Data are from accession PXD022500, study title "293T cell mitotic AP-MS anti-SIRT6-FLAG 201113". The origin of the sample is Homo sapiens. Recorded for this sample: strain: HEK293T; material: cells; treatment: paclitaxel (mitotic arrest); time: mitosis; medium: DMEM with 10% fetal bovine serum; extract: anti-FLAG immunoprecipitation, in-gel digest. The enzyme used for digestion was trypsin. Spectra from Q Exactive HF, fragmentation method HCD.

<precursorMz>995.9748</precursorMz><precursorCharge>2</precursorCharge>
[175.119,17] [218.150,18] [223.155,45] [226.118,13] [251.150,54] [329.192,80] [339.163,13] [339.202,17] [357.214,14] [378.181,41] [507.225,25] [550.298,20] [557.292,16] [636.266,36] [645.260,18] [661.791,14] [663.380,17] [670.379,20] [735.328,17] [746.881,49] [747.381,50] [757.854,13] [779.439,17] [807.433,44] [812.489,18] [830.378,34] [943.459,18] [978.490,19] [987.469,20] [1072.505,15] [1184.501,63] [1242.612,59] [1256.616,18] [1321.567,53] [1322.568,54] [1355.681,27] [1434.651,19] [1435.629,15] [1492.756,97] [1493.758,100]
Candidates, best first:
* DKLAELHGNMFVEEC[Carbamidomethyl]AK (confidence 0.99)
Modifications: carbamidomethylation on C15
Chemical formula: C85H135N23O28S2
Share of listed intensity explained: 43%
Bond coverage: 10 of 16
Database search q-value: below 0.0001
Protein match: NAD-dependent protein deacylase sirtuin-6 (SIRT6, Q8N6T7)
Taxon: Homo sapiens
Measured neutral mass: 1989.935 Da
Residues the ladder does not order: D1-L3, A4-E5, G8-N9, M10-F11, A16-K17
Fragment assignments:
y2: 218.15
y3: 378.18
y4: 507.23
y5: 636.27
y6: 735.33
y10: 1184.50
y11: 1321.57
y12: 1434.65
b3: 357.21
b5: 557.29
b6: 670.38
b7: 807.43
b9: 978.49
b11: 1256.62
b12: 1355.68
b2-H2O: 226.12
b3-H2O: 339.20
a7: 779.44
precursor-NH3++: 987.47
y11 13C: 1322.57